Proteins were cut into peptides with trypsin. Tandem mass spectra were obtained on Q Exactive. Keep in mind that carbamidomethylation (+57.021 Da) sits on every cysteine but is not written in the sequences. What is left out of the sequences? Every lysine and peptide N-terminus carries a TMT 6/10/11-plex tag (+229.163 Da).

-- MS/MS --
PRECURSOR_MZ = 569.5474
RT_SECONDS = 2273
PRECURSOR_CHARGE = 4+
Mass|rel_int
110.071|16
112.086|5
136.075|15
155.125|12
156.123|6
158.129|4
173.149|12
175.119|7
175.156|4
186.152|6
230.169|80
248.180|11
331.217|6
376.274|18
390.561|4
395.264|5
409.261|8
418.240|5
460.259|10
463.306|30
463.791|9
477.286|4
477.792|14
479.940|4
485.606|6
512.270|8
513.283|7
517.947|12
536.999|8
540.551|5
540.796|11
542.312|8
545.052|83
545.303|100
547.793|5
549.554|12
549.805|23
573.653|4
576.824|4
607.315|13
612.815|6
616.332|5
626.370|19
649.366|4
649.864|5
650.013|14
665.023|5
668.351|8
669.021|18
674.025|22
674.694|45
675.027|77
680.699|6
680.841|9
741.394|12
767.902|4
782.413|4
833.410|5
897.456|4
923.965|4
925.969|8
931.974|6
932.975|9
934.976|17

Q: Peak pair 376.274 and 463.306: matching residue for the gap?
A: The step is 87.032; serine (S) has residue mass 87.032 and matches it.

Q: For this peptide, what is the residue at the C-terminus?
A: K, that is, lysine.

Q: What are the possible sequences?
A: TEKHES[Phospho]QRDYSK - 0.99

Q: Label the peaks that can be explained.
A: immonium H = 110.071 | immonium R-NH3 = 112.086 | immonium Y = 136.075 | cleaved tag = 230.169 | b1 = 331.217 | y1 = 376.274 | b3++ = 409.261 | b2 = 460.259 | y2 = 463.306 | b4++ = 477.792 | y6++ = 513.283 | b5++ = 542.312 | p-H3PO4++++ = 545.052 | p-H3PO4++++ isotope = 545.303 | y7-H3PO4++ = 547.793 | b6-H3PO4++ = 576.824 | y3 = 626.370 | b7-H2O++ = 680.841 | y4 = 741.394

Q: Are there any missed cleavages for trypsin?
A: The chain stayed uncut after K3 and R8, which makes 2.

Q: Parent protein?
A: Src substrate cortactin (CTTN, Q14247), residues 182 to 193.

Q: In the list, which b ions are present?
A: b1, b2, b3, b4 and b5.

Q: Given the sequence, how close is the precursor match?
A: Expected m/z 569.5476; deviation -0.4 ppm.